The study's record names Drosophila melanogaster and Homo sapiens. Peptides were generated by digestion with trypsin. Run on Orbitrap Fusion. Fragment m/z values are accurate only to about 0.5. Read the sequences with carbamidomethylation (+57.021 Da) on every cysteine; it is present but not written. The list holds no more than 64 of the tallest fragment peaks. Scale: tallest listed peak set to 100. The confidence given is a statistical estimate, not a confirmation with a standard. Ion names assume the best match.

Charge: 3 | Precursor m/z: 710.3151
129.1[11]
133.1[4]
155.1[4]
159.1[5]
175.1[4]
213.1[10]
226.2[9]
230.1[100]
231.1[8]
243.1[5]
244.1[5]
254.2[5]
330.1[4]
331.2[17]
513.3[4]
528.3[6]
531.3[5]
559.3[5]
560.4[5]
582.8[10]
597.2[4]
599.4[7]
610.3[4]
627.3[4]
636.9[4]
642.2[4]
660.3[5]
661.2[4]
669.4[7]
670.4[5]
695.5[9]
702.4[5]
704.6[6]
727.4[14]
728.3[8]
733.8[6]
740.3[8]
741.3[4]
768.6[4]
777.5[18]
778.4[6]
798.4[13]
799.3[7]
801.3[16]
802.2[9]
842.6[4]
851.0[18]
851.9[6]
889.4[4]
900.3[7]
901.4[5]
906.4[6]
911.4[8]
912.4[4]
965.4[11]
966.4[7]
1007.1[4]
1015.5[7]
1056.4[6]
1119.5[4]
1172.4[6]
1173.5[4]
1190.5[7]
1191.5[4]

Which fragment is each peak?
175.1 y1 +R, 801.3 y6, 900.3 y7 +V, 669.4 y11++, 733.8 y12++ +E, 777.5 y13++ +S, 851.0 y14++ +F, 1015.5 y17++ +SNQ, 727.4 y5-NH3, 559.3 b5-NH3, 159.1 a2, 728.3 y5-NH3 iso1, 802.2 y6 iso1, 901.4 y7 iso1

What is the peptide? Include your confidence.
VSNQFSEANDHVGYENYR (0.99)

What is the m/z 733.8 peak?
m/z 733.8, ion y12++, the last 12 residues (EANDHVGYENYR), charge 2+.

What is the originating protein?
THO complex subunit 2 (tho2, E2QCS8, Drosophila melanogaster), residues 1144 to 1161.

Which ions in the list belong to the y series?
y1, y6, y7, y11, y12, y13, y14 and y17.